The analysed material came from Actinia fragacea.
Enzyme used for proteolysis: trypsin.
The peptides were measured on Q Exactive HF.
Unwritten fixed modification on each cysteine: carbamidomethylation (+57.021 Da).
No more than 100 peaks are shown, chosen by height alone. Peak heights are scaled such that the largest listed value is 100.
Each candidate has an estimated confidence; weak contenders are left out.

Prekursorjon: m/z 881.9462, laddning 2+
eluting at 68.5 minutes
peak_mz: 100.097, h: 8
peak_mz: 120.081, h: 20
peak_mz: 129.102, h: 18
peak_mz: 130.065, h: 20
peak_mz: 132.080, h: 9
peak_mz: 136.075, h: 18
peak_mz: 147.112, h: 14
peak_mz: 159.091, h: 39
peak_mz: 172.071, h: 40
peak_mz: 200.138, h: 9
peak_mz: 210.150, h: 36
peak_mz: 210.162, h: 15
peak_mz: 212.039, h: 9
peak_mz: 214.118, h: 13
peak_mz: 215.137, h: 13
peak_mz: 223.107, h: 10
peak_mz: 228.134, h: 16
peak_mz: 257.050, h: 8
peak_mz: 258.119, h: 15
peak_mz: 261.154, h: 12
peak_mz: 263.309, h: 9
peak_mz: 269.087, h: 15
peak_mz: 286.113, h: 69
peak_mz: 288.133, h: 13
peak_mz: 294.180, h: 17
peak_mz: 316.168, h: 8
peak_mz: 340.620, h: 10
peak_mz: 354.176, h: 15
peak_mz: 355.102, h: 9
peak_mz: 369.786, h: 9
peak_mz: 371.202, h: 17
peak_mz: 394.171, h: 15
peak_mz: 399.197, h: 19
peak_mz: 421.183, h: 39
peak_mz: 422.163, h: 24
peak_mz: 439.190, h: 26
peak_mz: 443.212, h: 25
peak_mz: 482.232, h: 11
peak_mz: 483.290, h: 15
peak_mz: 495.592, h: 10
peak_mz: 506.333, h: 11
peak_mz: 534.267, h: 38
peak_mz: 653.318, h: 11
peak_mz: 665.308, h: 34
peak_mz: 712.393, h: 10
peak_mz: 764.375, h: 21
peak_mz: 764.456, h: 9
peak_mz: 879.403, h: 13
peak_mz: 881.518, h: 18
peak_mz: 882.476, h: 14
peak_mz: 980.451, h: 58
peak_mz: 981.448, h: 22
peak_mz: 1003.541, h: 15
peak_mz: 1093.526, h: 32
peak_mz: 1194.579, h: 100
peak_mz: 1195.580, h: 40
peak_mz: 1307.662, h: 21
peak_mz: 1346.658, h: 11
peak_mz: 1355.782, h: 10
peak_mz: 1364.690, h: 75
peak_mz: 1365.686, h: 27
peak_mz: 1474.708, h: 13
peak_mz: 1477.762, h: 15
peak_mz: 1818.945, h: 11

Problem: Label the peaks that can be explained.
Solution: y1 +K at 147.112, y3 +GG at 261.154, y4 +C at 421.183, y5 +L at 534.267, y6 +M at 665.308, y7 +V at 764.375, y8 +D at 879.403, y9 +T at 980.451, y10 +I at 1093.526, y11 +T at 1194.579, y12 +I at 1307.662, y13 +G at 1364.690, y14 +I at 1477.762, b2 +NG at 172.071, b3 +N at 286.113, b4 +I at 399.197, y1-H2O at 129.102, b3-NH3 at 269.087, b5-NH3 at 439.190, b7-NH3 at 653.318, a3 at 258.119, a4 at 371.202, internal-NI-CO at 200.138, internal-IT at 215.137, internal-NI at 228.134, y9 iso1 at 981.448, y11 iso1 at 1195.580, y13 iso1 at 1365.686

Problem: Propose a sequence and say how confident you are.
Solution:
* NGNIGITITDVMLCGGK, almost certain

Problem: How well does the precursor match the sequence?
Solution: By calculation the m/z is 881.9449, which means an error of +1.4 ppm.

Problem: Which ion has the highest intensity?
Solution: m/z 1194.579 is due to y11, that is, the last 11 residues (TITDVMLCGGK), charge 1+.